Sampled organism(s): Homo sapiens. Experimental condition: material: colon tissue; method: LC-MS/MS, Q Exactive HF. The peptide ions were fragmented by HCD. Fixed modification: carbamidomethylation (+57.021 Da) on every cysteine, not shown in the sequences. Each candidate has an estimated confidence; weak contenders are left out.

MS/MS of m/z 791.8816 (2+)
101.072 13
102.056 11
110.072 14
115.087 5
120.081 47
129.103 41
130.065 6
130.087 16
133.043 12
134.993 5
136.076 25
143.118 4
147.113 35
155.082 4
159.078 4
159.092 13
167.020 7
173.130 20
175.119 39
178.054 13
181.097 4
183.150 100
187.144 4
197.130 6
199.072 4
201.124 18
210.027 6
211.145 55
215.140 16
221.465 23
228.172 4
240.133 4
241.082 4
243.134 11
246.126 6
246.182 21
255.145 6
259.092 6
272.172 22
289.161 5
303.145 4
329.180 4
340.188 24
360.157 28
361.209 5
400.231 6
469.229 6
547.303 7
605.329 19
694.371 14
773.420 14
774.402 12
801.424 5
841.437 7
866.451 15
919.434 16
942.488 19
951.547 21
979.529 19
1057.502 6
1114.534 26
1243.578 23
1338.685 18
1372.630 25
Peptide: PLEEGDTFFFQPR
Assignment confidence: 99%
Also possible: nothing close
Chemical formula: C74H103N17O22
Intensity explained: 49%
Backbone bonds with an ion: 11 of 12
From protein: Splicing factor 3B subunit 3 (SF3B3, Q15393)
Precursor neutral mass: 1581.749 Da
Order not fixed by the main ion series: P1-L2
Peak assignments:
ion	m/z
Q immonium	101.072
E immonium	102.056
F immonium	120.081
y1	175.119
a2	183.150
b2	211.145
LE-CO internal	215.140
EE-H2O internal	241.082
LE internal	243.134
y2-NH3	255.145
EE internal	259.092
y2	272.172
b3	340.188
y3	400.231
b4	469.229
y4	547.303
y5	694.371
y6	841.437
y7	942.488
y8	1057.502
y9	1114.534
y10	1243.578
y11	1372.630